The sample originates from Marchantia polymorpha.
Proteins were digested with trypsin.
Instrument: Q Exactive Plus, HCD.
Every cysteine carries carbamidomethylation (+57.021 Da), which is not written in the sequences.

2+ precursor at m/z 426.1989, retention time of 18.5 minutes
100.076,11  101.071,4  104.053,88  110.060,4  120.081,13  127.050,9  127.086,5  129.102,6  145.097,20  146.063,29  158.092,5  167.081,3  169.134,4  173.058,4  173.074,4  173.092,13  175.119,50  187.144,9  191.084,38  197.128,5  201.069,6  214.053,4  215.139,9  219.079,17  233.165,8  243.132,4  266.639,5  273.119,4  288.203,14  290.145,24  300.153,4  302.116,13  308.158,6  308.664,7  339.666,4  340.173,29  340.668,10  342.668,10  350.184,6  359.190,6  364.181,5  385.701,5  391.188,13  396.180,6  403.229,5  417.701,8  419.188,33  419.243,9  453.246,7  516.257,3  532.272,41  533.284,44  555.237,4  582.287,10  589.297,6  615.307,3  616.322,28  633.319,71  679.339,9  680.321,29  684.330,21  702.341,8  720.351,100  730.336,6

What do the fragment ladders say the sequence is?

From precursor m/z 426.1989 and charge 2+, the neutral mass comes to 850.383 Da.

With water plus a proton (19.018) as the starting point, the y ladder from the C-terminus reads:
y1 175.119: +156.101 = R
y2 290.145: +115.026 = D
y3 419.188: +129.043 = E
y4 532.272: +113.084 = L/I
y5 633.319: +101.047 = T
y6 720.351: +87.032 = S
Taking the last y ion from MH+ leaves 131.04 = M

This spectrum was matched to MSTLEDR, which has a computed mass of 850.385 Da. These steps cannot tell L from I.

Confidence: 0.99
Peak assignments:
y6 720.35
imm. M 104.05
y5 633.32
y1 175.12
y4 532.27
a2 191.08
y3 419.19
y2 290.15
b2 219.08
b3-H2O 302.12
TL-CO internal 187.14
TL internal 215.14
y6-H2O 702.34
b2-H2O 201.07
y5-H2O 2+ 308.16
TL-H2O internal 197.13
y4 2+ 266.64
y1-NH3 158.09
y2-NH3 273.12
LE internal 243.13
y5-H2O 615.31